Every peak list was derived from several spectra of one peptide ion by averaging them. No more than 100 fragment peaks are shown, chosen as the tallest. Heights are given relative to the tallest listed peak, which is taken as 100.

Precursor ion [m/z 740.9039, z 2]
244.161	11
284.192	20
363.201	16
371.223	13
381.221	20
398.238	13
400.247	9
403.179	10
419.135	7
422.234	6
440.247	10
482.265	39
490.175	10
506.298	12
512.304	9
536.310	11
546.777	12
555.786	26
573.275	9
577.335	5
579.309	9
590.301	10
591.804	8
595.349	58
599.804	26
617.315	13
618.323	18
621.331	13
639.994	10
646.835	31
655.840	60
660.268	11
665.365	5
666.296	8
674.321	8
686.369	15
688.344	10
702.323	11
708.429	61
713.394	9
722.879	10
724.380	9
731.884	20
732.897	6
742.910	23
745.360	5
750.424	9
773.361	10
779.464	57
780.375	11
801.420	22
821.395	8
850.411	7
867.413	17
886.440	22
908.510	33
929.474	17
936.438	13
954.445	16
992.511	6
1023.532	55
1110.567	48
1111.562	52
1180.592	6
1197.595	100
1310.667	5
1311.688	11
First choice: GLLSSDEALLTHPK - high, 99%
Modified residues: none | Chemical formula: C65H109N17O22 | Explained intensity: 66% | Bond coverage: 11 of 13
Fragment ions:
* 244.161 = y(2)
* 381.221 = y(3)
* 482.265 = y(4)
* 595.349 = y(5)
* 708.429 = y(6)
* 779.464 = y(7)
* 908.510 = y(8)
* 1023.532 = y(9)
* 1110.567 = y(10)
* 555.786 = y(10)^2
* 1197.595 = y(11)
* 1310.667 = y(12)
* 655.840 = y(12)^2
* 284.192 = b(3)
* 371.223 = b(4)
* 573.275 = b(6)
* 702.323 = b(7)
* 773.361 = b(8)
* 886.440 = b(9)
* 577.335 = y(5)-18
* 546.777 = y(10)-18^2
* 590.301 = y(11)-18^2
* 646.835 = y(12)-18^2
* 440.247 = b(5)-18
* 674.321 = a(7)
* 745.360 = a(8)
* 731.884 = precursor-18^2
* 403.179 = internal LSSD
* 419.135 = internal SSDE
* 1111.562 = y(10) M+1

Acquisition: The sample derives from Zea mays. The experiment used CID for fragmentation.